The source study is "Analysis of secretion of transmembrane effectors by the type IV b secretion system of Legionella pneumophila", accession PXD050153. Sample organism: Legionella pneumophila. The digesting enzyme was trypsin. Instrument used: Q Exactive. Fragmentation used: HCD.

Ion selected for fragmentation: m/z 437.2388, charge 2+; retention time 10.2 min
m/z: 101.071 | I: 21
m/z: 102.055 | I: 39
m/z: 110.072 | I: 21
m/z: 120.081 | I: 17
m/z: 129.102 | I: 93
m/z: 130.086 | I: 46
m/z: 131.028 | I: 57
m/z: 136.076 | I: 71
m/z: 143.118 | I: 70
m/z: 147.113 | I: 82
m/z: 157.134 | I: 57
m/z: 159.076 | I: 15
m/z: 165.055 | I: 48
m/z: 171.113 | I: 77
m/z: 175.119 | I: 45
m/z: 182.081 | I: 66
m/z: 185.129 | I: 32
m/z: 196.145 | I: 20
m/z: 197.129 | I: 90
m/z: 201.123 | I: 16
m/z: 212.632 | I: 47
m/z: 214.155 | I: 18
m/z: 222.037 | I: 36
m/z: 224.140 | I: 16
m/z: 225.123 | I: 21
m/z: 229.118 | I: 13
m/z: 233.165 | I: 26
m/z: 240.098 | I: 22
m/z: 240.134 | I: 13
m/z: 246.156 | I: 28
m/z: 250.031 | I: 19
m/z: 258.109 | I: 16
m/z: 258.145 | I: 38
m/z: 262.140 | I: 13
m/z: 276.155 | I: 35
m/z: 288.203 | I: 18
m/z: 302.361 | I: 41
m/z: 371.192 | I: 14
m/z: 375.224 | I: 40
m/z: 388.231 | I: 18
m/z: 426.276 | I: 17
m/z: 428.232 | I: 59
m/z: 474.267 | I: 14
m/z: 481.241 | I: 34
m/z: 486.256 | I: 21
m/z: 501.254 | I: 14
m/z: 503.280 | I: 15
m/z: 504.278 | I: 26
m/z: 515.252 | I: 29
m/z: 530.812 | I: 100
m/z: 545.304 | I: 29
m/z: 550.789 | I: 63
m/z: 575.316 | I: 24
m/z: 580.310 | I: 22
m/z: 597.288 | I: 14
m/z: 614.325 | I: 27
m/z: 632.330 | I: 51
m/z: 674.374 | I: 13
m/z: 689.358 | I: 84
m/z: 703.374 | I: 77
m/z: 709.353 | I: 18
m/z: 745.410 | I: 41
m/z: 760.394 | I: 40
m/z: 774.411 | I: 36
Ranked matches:
#1 QLEQVEK (very strong, 99%)
PTMs: none | Elemental formula: C37H64N10O14 | Calculated monoisotopic mass: 872.4603 Da | Explained intensity: 31% | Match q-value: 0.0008 | Protein match: Calmodulin-dependent glutamylase SidJ (sidJ, Q5ZTK6) | Order not shown by the fragments: none
Peaks accounted for: {"101.07": "a1", "102.06": "imm E", "129.10": "y1-H2O", "130.09": "y1-NH3", "147.11": "y1", "214.16": "a2", "224.14": "b2-H2O", "225.12": "b2-NH3", "258.15": "y2-H2O", "276.16": "y2", "371.19": "b3", "375.22": "y3", "428.23": "parent-H2O^2", "481.24": "b4-H2O", "486.26": "y4-NH3", "503.28": "y4", "580.31": "b5-H2O", "632.33": "y5", "709.35": "b6-H2O", "745.41": "y6"}